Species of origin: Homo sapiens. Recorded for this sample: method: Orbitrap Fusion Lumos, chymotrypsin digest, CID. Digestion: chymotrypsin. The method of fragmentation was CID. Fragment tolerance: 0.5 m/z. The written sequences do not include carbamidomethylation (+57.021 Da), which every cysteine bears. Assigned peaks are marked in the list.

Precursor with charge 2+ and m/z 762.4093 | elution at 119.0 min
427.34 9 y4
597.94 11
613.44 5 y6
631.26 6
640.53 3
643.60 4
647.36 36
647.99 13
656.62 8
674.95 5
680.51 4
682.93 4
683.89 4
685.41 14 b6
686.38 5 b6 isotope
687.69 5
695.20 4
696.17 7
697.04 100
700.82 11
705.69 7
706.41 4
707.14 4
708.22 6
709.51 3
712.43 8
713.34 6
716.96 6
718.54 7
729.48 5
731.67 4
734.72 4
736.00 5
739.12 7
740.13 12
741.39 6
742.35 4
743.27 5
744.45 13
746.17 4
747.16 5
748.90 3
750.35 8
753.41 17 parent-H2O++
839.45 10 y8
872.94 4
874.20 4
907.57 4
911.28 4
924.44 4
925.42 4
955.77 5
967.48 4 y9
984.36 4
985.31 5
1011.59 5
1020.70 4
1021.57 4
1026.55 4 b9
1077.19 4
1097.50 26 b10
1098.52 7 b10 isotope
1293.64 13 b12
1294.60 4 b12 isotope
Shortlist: {"FPAQIQPEDAPVVL": "99%"}
Monoisotopic mass: 1522.8031 Da | Error: +0.6 ppm | Matched intensity: 22% | Bonds covered: 6 of 13 | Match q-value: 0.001 | Observed mass: 1522.804 Da | Residues the ladder does not order: F1-I5, P7-E8, P11-V12, V13-L14